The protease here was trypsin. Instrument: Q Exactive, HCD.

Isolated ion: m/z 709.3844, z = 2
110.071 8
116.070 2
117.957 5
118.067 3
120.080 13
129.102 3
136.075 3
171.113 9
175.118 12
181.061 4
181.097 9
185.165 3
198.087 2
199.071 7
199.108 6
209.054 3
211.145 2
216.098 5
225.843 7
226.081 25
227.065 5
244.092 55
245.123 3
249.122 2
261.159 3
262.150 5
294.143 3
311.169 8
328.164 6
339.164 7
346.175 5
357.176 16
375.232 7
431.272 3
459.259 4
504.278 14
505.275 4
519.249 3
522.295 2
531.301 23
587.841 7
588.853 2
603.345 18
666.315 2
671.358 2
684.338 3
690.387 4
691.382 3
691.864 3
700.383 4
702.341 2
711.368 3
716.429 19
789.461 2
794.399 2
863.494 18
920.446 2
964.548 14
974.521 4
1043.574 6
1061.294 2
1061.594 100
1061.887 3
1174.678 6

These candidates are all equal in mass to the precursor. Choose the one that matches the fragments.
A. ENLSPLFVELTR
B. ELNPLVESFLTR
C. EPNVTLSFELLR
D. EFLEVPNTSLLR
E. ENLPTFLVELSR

E; ENLPTFLVELSR.

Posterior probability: 99%
Interpreted peaks:
  120.080 imm(F)
  171.113 internal PT-CO
  175.118 y1
  181.097 internal PT-H2O
  199.108 internal PT
  211.145 internal LP
  216.098 a2
  226.081 b2-H2O
  227.065 b2-NH3
  244.092 b2
  245.123 y2-NH3
  249.122 internal TF
  261.159 internal FL
  262.150 y2
  328.164 internal PTF-H2O
  339.164 b3-H2O
  346.175 internal PTF
  357.176 b3
  375.232 y3
  459.259 internal LPTF
  504.278 y4
  522.295 y9-H2O^2+
  531.301 y9^2+
  587.841 y10^2+
  603.345 y5
  684.338 b6-H2O
  700.383 parent-H2O^2+
  702.341 b6
  716.429 y6
  863.494 y7
  964.548 y8
  1061.594 y9
  1174.678 y10